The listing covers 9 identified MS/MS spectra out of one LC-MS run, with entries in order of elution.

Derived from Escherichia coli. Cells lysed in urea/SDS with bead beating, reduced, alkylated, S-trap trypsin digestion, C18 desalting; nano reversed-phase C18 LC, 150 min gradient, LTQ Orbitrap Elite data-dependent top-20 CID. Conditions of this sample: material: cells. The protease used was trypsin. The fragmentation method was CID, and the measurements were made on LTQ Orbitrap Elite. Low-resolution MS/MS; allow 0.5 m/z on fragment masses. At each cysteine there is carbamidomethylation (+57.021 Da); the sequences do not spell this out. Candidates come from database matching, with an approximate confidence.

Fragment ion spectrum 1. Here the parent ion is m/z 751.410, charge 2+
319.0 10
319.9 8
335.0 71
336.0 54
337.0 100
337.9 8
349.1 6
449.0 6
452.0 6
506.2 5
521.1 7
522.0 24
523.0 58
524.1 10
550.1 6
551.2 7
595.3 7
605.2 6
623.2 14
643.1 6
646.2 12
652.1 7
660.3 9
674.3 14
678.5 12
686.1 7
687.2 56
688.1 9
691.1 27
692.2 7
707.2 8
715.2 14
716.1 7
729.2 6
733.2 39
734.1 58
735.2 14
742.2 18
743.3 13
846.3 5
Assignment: KASSTQSRPVNAGAK (probable, 90%)
Modified residues: none; Chemical formula: C61H108N22O22; Intensity explained: 15%; Stretches of unproven order: A2-R8, P9-V10, N11-K15
Marked peaks:
687.2,y14^2
846.3,b8
522.0,b10^2
678.5,b14^2 or y14-18^2
742.2,p-18^2

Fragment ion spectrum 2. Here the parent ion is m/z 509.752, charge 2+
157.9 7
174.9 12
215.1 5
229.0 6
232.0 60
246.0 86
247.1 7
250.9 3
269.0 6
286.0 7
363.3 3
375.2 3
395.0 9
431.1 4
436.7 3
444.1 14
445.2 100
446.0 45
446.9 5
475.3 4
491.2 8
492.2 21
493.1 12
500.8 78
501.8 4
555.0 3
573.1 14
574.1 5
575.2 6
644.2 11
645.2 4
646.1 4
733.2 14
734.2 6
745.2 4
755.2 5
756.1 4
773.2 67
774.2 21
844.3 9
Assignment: ERSAEAEAR (confident, 99%)
Modified residues: none; Chemical formula: C39H67N15O17; Intensity explained: 70%; Stretches of unproven order: none
Marked peaks:
174.9,y1
246.0,y2
575.2,y5
646.1,y6
733.2,y7
445.2,y8^2
286.0,b2
444.1,b4
573.1,b5
644.2,b6
773.2,b7
844.3,b8
157.9,y1-17
229.0,y2-17
269.0,b2-17
755.2,b7-18
745.2,a7
500.8,p-18^2
574.1,b5 iso1
645.2,b6 iso1
734.2,y7 iso1
774.2,b7 iso1

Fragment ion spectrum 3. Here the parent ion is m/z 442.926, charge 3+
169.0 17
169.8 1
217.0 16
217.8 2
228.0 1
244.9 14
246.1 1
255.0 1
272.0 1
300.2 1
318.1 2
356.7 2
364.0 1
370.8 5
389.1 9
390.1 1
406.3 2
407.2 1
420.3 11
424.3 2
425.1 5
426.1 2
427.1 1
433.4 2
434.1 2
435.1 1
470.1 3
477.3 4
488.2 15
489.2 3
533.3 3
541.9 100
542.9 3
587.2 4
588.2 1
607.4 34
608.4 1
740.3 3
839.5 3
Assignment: LMERPIVVANGK (confident, 99%)
Modified residues: none; Chemical formula: C58H103N17O16S; Intensity explained: 79%; Stretches of unproven order: R4-I6, A9-K12
Marked peaks:
389.1,y4
488.2,y5
587.2,y6
477.3,y9^2
541.9,y10^2
607.4,y11^2
740.3,b6
370.8,b6^2
839.5,b7
420.3,b7^2
217.0,a2
244.9,y5^2 or b2
390.1,y4 iso1
489.2,y5 iso1
588.2,y6 iso1

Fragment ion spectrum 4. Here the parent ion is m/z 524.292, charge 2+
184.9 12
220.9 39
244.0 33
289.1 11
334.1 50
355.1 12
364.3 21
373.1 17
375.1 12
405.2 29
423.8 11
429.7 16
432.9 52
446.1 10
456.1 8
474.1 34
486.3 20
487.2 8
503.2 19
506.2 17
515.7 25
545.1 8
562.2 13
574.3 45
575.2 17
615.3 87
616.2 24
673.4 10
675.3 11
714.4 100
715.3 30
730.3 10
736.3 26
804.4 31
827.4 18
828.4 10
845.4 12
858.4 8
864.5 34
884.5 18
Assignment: YGLVELEPK (confident, 99%)
Modified residues: none; Chemical formula: C49H78N10O15; Intensity explained: 57%; Stretches of unproven order: P8-K9
Marked peaks:
244.0,y2
373.1,y3
486.3,y4
615.3,y5
714.4,y6
827.4,y7
884.5,y8
220.9,b2
334.1,b3
562.2,b5
675.3,b6
804.4,b7
355.1,y3-18
405.2,a4 or y7-18^2
487.2,y4 iso1
616.2,y5 iso1
715.3,y6 iso1
828.4,y7 iso1

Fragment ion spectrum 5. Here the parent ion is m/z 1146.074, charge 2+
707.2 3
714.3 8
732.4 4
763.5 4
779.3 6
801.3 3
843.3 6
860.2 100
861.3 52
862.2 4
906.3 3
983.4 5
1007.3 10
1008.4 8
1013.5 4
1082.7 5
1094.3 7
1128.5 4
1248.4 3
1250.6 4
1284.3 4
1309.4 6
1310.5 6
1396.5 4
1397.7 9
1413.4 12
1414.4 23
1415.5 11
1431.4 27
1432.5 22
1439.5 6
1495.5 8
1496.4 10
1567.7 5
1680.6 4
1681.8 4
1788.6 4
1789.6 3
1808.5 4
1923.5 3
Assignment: LANALQNAGESQSFPPYNIEK (probable, 90%)
Modified residues: none; Chemical formula: C101H155N27O34; Intensity explained: 77%; Stretches of unproven order: L1-L5, N7-A8, G9-E10, S11-Q12, P15-Y17, N18-K21
Marked peaks:
860.2,y7
1007.3,y8
1094.3,y9
1309.4,y11
1495.5,y13
1680.6,y15
1808.5,y16
1284.3,b13
1431.4,b14
1788.6,b17
843.3,y7-17
707.2,b7-18
779.3,b8-17
1413.4,b14-18
1414.4,b14-17
861.3,y7 iso1
1310.5,y11 iso1
1415.5,b14-17 iso1
1432.5,b14 iso1
1681.8,y15 iso1
1789.6,b17 iso1

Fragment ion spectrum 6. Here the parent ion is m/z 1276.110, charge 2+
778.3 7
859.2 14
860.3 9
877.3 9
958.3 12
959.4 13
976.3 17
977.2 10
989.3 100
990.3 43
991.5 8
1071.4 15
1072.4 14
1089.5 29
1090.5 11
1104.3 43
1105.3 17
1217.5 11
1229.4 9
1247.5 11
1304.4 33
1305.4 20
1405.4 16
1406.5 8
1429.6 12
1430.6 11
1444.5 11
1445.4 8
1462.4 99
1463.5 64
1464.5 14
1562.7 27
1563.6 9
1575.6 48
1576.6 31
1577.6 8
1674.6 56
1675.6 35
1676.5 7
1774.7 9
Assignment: AFASDNATVVIGTSLDPDMNDELR (probable, 90%)
Modified residues: none; Chemical formula: C107H171N29O41S; Intensity explained: 92%; Stretches of unproven order: A1-T8, P17-D18, M19-R24
Marked peaks:
989.3,y8
1104.3,y9
1217.5,y10
1304.4,y11
1405.4,y12
1462.4,y13
1575.6,y14
1674.6,y15
778.3,b8
877.3,b9
976.3,b10
1089.5,b11
1247.5,b13
1562.7,b16
1774.7,b18
1444.5,y13-18
859.2,b9-18
958.3,b10-18
959.4,b10-17
1071.4,b11-18
1229.4,b13-18
1429.6,b15-18
860.3,b9-18 iso1
977.2,b10 iso1
990.3,y8 iso1
1090.5,b11 iso1
1105.3,y9 iso1
1305.4,y11 iso1
1406.5,y12 iso1
1463.5,y13 iso1
1563.6,b16 iso1
1576.6,y14 iso1
1675.6,y15 iso1

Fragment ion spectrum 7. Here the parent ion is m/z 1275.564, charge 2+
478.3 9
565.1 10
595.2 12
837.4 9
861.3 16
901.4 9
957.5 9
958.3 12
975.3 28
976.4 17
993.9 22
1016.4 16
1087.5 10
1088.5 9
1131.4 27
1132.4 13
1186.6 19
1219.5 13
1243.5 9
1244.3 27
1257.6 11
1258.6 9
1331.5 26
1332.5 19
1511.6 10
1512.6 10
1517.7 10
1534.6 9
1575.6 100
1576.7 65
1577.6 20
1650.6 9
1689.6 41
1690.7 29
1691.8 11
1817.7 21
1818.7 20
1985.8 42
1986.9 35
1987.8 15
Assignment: YSGEQPAGANPFSLDDFEFSPM(ox)K (probable, 90%)
Modified residues: oxidation on M22; Chemical formula: C114H160N26O39S; Intensity explained: 73%; Stretches of unproven order: Y1-Q5, P6-A7, G8-A9, P11-F12, S13-L14, F17-F19, S20-K23
Marked peaks:
478.3,y4
901.4,y7
1016.4,y8
1131.4,y9
1331.5,y11
1575.6,y13
1689.6,y14
1817.7,y16
1985.8,y18
565.1,b5
861.3,b9
975.3,b10
1219.5,b12
1534.6,b15
957.5,b10-18
958.3,b10-17
976.4,b10 iso1
1132.4,y9 iso1
1332.5,y11 iso1
1576.7,y13 iso1
1690.7,y14 iso1
1818.7,y16 iso1
1986.9,y18 iso1

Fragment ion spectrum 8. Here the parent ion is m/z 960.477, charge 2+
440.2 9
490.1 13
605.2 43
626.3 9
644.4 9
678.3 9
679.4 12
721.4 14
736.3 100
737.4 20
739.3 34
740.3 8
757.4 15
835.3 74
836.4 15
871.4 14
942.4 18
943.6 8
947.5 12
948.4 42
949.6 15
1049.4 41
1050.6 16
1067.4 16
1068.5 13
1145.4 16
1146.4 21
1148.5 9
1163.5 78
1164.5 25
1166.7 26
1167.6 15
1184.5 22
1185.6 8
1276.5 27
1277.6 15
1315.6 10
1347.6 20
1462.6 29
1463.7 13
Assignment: GTVSLDALNTLVMDEADR (confident, 99%)
Modified residues: none; Chemical formula: C79H134N22O31S; Intensity explained: 85%; Stretches of unproven order: G1-L5, E15-R18
Marked peaks:
490.1,y4
605.2,y5
736.3,y6
835.3,y7
948.4,y8
1049.4,y9
1163.5,y10
1276.5,y11
1347.6,y12
1462.6,y13
644.4,b7
757.4,b8
871.4,b9
1184.5,b12
1315.6,b13
1145.4,y10-18
1146.4,y10-17
440.2,b5-18
626.3,b7-18
739.3,b8-18
1166.7,b12-18
737.4,y6 iso1
836.4,y7 iso1
949.6,y8 iso1
1050.6,y9 iso1
1164.5,y10 iso1
1185.6,b12 iso1
1277.6,y11 iso1
1463.7,y13 iso1

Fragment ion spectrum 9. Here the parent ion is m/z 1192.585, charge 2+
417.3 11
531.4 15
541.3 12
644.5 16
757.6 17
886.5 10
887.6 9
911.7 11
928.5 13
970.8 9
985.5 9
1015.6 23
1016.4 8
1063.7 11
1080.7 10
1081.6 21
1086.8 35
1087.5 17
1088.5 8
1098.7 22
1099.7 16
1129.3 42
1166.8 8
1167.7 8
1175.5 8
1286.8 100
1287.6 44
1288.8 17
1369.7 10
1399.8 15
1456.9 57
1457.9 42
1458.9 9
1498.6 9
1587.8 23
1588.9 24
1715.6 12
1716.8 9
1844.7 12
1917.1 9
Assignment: GAPQDAEQMGISLAEELLNNGAR (confident, 99%)
Modified residues: none; Chemical formula: C98H162N30O37S; Intensity explained: 69%; Stretches of unproven order: G1-A6, E7-Q8, S12-L13, N20-R23
Marked peaks:
417.3,y4
531.4,y5
644.5,y6
757.6,y7
886.5,y8
1015.6,y9
1086.8,y10
1286.8,y12
1399.8,y13
1456.9,y14
1587.8,y15
1844.7,y17
928.5,b9
985.5,b10
1098.7,b11
1369.7,b14
1498.6,b15
911.7,b9-17
1081.6,b11-17
1167.7,b12-18
1016.4,y9 iso1
1099.7,b11 iso1
1457.9,y14 iso1
1588.9,y15 iso1